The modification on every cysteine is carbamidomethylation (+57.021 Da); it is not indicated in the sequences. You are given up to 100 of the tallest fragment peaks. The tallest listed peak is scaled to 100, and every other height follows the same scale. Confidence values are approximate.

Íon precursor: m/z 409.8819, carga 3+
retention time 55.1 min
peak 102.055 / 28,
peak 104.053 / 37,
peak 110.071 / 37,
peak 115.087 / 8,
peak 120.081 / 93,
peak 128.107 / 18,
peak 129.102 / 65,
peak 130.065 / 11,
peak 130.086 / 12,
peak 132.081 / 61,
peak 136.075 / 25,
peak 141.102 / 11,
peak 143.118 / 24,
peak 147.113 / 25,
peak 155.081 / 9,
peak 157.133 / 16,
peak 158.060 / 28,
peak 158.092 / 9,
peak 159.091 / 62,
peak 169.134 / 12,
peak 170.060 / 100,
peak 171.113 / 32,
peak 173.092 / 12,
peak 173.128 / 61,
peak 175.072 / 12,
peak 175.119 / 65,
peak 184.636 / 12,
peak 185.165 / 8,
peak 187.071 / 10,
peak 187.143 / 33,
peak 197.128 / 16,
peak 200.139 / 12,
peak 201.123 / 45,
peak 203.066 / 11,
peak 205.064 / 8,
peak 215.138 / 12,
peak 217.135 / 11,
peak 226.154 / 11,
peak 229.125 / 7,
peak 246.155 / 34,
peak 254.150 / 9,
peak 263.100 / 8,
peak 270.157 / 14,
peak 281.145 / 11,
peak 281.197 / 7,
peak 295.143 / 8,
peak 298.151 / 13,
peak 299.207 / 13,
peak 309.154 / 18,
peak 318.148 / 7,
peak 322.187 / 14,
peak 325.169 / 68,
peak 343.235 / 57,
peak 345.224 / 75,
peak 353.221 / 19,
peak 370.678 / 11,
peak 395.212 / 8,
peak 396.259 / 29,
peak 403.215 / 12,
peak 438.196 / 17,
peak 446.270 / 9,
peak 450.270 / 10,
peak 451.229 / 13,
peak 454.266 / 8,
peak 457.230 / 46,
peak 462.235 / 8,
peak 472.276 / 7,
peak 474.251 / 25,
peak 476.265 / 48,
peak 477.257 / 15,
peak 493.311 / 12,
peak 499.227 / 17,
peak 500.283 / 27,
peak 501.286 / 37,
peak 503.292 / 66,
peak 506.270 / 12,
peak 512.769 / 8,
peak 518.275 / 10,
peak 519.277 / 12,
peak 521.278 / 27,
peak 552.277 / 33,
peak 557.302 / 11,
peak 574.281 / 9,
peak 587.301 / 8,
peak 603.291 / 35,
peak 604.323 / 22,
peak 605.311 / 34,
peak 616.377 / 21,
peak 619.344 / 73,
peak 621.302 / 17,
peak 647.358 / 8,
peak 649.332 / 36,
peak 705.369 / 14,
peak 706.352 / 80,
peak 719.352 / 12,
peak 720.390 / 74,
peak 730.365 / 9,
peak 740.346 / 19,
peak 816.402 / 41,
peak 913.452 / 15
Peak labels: y1 +R 175.12, y2 +A 246.16, y3 +V 345.22, y4 +M 476.27, y5 +E 605.31, y6 +N 719.35, y7 +P 816.40, y8 +P 913.45, y8(2+) 457.23, y9(2+) +K 521.28, b2(2+) +WK 158.09, y2-NH3 229.13, y5-H2O 587.30, y9-NH3(2+) 512.77, b2-NH3 298.15, b3-NH3 395.21, internal PPN 309.15, internal PPNE 438.20, imm E 102.06, imm M 104.05, imm W 159.09
Best candidate: WKPPNEMVAR
Posterior probability: 0.99
Could also be: n/a
Theoretical neutral mass: 1226.6230 Da
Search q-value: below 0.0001
Probable co-eluting peptide: LGPTEFR, 2+, precursor 410.22. Ions: b2 171.11, y2 322.19, y3 451.23, y4 552.28, y5 649.33, y6 706.35

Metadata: The sample was digested using trypsin. Fragment spectra were generated by HCD and measured on Orbitrap Exploris 480.